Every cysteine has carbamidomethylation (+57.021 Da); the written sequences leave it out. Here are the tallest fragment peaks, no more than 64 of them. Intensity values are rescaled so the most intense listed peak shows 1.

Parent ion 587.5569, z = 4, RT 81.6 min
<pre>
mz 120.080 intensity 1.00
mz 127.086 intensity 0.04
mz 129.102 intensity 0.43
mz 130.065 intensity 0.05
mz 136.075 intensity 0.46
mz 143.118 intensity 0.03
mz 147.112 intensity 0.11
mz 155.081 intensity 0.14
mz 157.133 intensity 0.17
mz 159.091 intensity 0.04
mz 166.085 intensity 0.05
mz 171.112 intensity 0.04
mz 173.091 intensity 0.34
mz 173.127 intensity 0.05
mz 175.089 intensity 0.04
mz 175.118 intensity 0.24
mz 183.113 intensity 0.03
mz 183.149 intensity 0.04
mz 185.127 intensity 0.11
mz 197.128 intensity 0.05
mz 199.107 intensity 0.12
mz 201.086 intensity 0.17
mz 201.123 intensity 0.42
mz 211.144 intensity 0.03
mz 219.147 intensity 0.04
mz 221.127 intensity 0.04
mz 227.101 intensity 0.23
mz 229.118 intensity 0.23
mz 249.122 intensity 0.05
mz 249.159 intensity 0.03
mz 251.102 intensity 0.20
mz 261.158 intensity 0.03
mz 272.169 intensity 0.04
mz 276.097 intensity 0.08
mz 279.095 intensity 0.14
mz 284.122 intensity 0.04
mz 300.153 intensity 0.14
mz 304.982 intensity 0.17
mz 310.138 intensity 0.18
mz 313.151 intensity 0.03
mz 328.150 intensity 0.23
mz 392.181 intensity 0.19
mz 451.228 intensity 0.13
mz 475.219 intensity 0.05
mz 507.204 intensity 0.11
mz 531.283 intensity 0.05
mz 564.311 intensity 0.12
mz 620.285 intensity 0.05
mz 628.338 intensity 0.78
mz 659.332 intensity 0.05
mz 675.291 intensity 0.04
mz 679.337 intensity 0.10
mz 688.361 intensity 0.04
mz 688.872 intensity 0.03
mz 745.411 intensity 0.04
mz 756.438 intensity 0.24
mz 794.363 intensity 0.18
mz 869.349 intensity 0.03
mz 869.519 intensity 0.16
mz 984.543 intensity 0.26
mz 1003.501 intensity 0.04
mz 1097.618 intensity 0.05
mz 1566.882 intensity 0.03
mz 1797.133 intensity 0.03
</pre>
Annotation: 175.118 = y1 +R, 531.283 = y4 +INE, 628.338 = y5 +P, 756.438 = y6 +K, 869.519 = y7 +I, 984.543 = y8 +D, 1097.618 = y9 +L, 688.361 = y11²⁺ +DY, 201.086 = b2 +AE, 675.291 = b6, 173.091 = a2, 157.133 = internal-LA-CO, 183.149 = internal-PI-CO, 185.127 = internal-LA, 199.107 = internal-EP-CO, 201.123 = internal-LD-CO, 211.144 = internal-PI, 221.127 = internal-TF-CO, 227.101 = internal-EP, 229.118 = internal-LD, 249.122 = internal-TF, 251.102 = internal-DY-CO, 261.158 = internal-FL, 279.095 = internal-DY, 300.153 = internal-ALD, 310.138 = internal-PET-H2O, 328.150 = internal-PET, 392.181 = internal-LDY, 475.219 = internal-PETF, 507.204 = internal-DYLD, 659.332 = internal-PETFLA, 120.080 = Imm-F, 136.075 = Imm-Y
Suggested sequence: AEPETFLALDYLDIKPINER (near certain)
PTMs: none
Formula: C107H167N25O34
Precursor mass error: -5.2 ppm
Explained intensity: 74%
Bond coverage: 10 of 19
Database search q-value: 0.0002
Neutral mass: 2346.198 Da
Order not fixed by the main ion series: A1-E2, P3-F6, L7-L9, D10-Y11, I17-E19

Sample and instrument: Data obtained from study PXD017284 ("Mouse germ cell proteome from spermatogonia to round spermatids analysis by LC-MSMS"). Source organism: Mus musculus. Sample conditions: material: male germ cells; fraction: fraction 2. Proteolytic enzyme: trypsin. Peptides were fragmented with HCD and the spectra were recorded on Q Exactive HF.